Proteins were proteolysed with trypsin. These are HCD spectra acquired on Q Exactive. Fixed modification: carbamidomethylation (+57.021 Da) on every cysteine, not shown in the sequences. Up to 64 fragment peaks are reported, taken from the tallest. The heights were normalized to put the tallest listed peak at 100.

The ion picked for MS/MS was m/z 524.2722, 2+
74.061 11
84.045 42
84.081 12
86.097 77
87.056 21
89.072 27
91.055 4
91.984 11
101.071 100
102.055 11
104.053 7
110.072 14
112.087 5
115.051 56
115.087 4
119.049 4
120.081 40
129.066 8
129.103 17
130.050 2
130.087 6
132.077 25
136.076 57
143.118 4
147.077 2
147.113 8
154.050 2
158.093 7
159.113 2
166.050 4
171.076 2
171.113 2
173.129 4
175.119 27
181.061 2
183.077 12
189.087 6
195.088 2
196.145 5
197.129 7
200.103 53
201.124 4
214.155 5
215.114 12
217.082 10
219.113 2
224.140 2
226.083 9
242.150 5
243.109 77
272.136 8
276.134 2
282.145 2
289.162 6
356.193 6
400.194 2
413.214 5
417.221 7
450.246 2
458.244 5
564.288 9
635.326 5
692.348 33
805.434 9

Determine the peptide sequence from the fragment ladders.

Given a precursor m/z of 524.2722 and a charge of 2+, the neutral mass equals 1046.530 Da.

y ladder as read from the C-terminus, with water plus a proton (19.018) as the base:
y1 175.119: +156.101 = R
y2 289.162: +114.043 = N
y3 417.221: +128.059 = Q
y4 564.288: +147.067 = F
y5 635.326: +71.038 = A
y6 692.348: +57.022 = G
y7 805.434: +113.086 = L/I
From the end of the y ladder to the whole peptide (MH+): 242.10 = a gap consistent with N + Q

Stepping through the b ions from the N-terminus, beginning from a proton (1.007):
b? 115.051: +114.044 = perhaps N, or G + G
b? 243.109: +128.058 = Q
b? 356.193: +113.084 = L/I
b? 413.214: +57.021 = G

From these steps alone: <114.044>QLGAFQNR. Mass does not tell L from I, so L stands for either.

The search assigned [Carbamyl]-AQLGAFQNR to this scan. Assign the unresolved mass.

Gap 114.044 -> [Carbamyl]-A (114.043)
The peptide's calculated mass is 1046.526 Da.

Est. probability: 0.85
Explained peaks: 101.071 = Q immonium | 243.109 = b2 | 86.097 = L/I immonium | 115.051 = b1 | 84.045 = Q-NH3 immonium | 120.081 = F immonium | 692.348 = y6 | 175.119 = y1 | 87.056 = a1 | 215.114 = a2 | 564.288 = y4 | 226.083 = b2-NH3 | 805.434 = y7 | 129.066 = GA internal | 272.136 = y2-NH3 | 158.093 = y1-NH3 | 417.221 = y3 | 289.162 = y2 | 356.193 = b3 | 635.326 = y5 | 413.214 = b4 | 242.150 = QL internal | 214.155 = QL-CO internal | 112.087 = R-NH3 immonium | 143.118 = LG-CO internal | 400.194 = y3-NH3 | 276.134 = FQ internal | 171.113 = LG internal | 219.113 = AF internal